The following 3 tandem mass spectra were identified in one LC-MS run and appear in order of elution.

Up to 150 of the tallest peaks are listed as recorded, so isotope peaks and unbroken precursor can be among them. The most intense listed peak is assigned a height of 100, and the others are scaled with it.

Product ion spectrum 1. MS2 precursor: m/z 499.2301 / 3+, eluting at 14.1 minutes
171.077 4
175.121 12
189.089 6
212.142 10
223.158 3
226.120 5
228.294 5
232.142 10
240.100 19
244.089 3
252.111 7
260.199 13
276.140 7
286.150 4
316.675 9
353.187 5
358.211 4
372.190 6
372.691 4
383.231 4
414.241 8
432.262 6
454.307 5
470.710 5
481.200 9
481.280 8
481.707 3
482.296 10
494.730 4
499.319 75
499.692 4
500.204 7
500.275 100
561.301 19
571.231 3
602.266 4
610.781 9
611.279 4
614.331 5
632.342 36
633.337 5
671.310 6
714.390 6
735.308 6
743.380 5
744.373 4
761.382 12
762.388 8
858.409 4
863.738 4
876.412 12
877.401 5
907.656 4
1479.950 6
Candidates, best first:
1. M(ox)KSEQDEAEREK (prob. 99%)
Explained peaks: 212.14 -> b2-64, 276.14 -> b2, 316.68 -> y5^2+, 372.19 -> y6-18^2+, 372.69 -> y6-18^2+ M+1, 414.24 -> y3-18, 432.26 -> y3, 561.30 -> y4, 602.27 -> b5-18, 610.78 -> y10^2+, 611.28 -> y10^2+ M+1, 614.33 -> y5-18, 632.34 -> y5, 735.31 -> b6, 743.38 -> y6-18, 744.37 -> y6-17, 761.38 -> y6, 762.39 -> y6 M+1, 858.41 -> y7-18, 876.41 -> y7

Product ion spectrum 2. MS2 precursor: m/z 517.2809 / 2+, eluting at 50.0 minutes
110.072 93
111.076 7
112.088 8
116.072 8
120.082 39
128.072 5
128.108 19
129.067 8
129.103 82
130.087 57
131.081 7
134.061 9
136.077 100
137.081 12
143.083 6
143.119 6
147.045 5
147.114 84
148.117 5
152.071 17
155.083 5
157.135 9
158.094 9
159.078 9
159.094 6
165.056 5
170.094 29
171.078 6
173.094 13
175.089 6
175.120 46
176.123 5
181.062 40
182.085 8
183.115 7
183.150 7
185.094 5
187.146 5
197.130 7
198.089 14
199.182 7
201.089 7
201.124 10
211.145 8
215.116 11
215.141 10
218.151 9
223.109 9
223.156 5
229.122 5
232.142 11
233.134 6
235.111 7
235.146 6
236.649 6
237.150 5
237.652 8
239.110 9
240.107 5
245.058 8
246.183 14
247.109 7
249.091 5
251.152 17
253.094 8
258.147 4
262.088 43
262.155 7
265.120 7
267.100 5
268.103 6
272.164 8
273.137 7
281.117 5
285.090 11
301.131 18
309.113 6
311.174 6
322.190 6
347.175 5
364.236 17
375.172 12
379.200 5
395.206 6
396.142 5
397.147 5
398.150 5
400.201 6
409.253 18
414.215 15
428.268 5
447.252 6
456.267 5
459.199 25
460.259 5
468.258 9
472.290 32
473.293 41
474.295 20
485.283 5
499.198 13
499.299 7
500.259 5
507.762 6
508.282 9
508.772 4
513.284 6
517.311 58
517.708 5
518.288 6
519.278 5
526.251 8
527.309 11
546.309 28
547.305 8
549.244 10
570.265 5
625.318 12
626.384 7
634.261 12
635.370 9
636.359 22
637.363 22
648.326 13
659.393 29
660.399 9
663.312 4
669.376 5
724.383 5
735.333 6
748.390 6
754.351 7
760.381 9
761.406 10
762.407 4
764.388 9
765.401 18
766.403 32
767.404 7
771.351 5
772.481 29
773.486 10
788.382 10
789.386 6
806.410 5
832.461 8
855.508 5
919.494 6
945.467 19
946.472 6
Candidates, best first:
1. NM(ox)LLHYVK (prob. 99%)
Explained peaks: 110.07 -> immonium H, 111.08 -> immonium H M+1, 129.10 -> y1-18, 130.09 -> y1-17, 136.08 -> immonium Y, 137.08 -> immonium Y M+1, 147.11 -> y1, 148.12 -> y1 M+1, 198.09 -> b2-64, 245.06 -> b2-17, 246.18 -> y2, 262.09 -> b2, 311.17 -> b3-64, 347.18 -> a3, 364.24 -> int(LLH), 375.17 -> b3, 400.20 -> int(HYV), 414.22 -> int(LHY), 460.26 -> y7^2+, 485.28 -> precursor-64^2+, 508.28 -> precursor-18^2+, 508.77 -> precursor-17^2+, 513.28 -> int(LHYV), 546.31 -> y4, 625.32 -> b5, 659.39 -> y5, 660.40 -> y5 M+1, 724.38 -> b6-64, 771.35 -> b6-17, 772.48 -> y6, 773.49 -> y6 M+1, 788.38 -> b6, 789.39 -> b6 M+1

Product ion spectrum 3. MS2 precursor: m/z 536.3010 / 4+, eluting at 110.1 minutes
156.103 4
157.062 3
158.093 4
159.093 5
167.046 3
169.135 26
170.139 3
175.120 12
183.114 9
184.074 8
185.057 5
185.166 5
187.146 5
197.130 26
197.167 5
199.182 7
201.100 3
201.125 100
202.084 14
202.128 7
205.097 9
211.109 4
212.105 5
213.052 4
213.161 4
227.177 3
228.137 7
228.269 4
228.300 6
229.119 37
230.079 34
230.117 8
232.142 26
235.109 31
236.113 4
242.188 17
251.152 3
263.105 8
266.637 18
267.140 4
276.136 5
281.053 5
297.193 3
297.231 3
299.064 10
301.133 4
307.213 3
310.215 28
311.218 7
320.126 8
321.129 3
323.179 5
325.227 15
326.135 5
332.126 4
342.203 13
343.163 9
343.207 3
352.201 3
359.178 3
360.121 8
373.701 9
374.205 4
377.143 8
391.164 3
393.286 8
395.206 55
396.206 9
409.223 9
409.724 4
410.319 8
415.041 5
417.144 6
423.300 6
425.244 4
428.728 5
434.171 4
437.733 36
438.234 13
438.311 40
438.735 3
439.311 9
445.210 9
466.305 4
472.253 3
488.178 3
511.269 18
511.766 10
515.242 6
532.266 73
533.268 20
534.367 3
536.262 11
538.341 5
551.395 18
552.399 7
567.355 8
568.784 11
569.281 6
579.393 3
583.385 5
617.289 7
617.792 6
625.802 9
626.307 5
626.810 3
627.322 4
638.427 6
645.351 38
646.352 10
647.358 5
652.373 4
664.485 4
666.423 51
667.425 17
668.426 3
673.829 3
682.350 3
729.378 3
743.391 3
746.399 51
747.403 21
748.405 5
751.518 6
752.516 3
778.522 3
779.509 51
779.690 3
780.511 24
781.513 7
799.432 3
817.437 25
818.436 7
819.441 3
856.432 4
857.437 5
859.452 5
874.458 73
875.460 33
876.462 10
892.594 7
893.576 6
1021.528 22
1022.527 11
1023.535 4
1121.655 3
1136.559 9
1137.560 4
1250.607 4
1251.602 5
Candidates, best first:
1. DLLKPVLLNDFGATLHYGR (prob. 99%)
Explained peaks: 158.09 -> y1-17, 169.14 -> int(PV-28), 170.14 -> int(PV-28) M+1, 175.12 -> y1, 185.17 -> int(VL-28), 197.13 -> int(PV), 199.18 -> int(LL-28), 201.13 -> a2, 202.08 -> int(ND-28), 202.13 -> a2 M+1, 205.10 -> int(FG), 211.11 -> b2-18, 212.11 -> int(GAT-18), 213.16 -> int(VL), 227.18 -> int(LL), 228.14 -> int(LN), 229.12 -> b2, 230.08 -> int(ND), 230.12 -> int(GAT), 232.14 -> y2, 235.11 -> int(DF-28), 236.11 -> int(DF-28) M+1, 242.19 -> int(LK), 251.15 -> int(LH), 263.11 -> int(DF), 266.64 -> y4^2+, 267.14 -> y4^2+ M+1, 276.14 -> int(FGA), 301.13 -> int(HY), 310.22 -> int(PVL), 311.22 -> int(PVL) M+1, 320.13 -> int(DFG), 321.13 -> int(DFG) M+1, 323.18 -> y5^2+, 325.23 -> int(KPV), 342.20 -> b3, 343.16 -> int(LND), 343.21 -> b3 M+1, 352.20 -> int(TLH), 373.70 -> y6^2+, 374.21 -> y6^2+ M+1, 391.16 -> int(DFGA), 395.21 -> y3, 396.21 -> y3 M+1, 409.22 -> y7^2+, 409.72 -> y7^2+ M+1, 423.30 -> int(PVLL), 428.73 -> y8-18^2+, 434.17 -> int(NDFG), 437.73 -> y8^2+, 438.23 -> y8^2+ M+1, 438.31 -> int(LKPV), 438.74 -> y8^2+ M+2, 439.31 -> int(LKPV) M+1, 511.27 -> y9^2+, 515.24 -> y4-17, 532.27 -> y4, 533.27 -> y4 M+1, 567.36 -> b5, 568.78 -> y10^2+, 569.28 -> y10^2+ M+1, 617.29 -> y11-17^2+, 617.79 -> y11-17^2+ M+1, 625.80 -> y11^2+, 626.31 -> y11^2+ M+1, 626.81 -> y11^2+ M+2, 638.43 -> a6, 645.35 -> y5, 646.35 -> y5 M+1, 647.36 -> y5 M+2, 652.37 -> int(PVLLND), 666.42 -> b6, 667.43 -> b6 M+1, 668.43 -> b6 M+2, 673.83 -> y12-17^2+, 682.35 -> y12^2+, 729.38 -> y6-17, 746.40 -> y6, 747.40 -> y6 M+1, 748.41 -> y6 M+2, 779.51 -> b7, 780.51 -> b7 M+1, 781.51 -> b7 M+2, 799.43 -> y7-18, 817.44 -> y7, 818.44 -> y7 M+1, 819.44 -> y7 M+2, 857.44 -> y8-17, 874.46 -> y8, 875.46 -> y8 M+1, 876.46 -> y8 M+2, 892.59 -> b8, 1021.53 -> y9, 1022.53 -> y9 M+1, 1023.54 -> y9 M+2, 1121.66 -> b10, 1136.56 -> y10, 1137.56 -> y10 M+1, 1250.61 -> y11, 1251.60 -> y11 M+1

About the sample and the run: The sample material stems from Bombyx mori. Sample conditions: material: whole animal; time: egg, freshly laid (white); stage: egg. Proteins were proteolysed with trypsin. The fragmentation method was HCD, and the measurements were made on Orbitrap Exploris 480.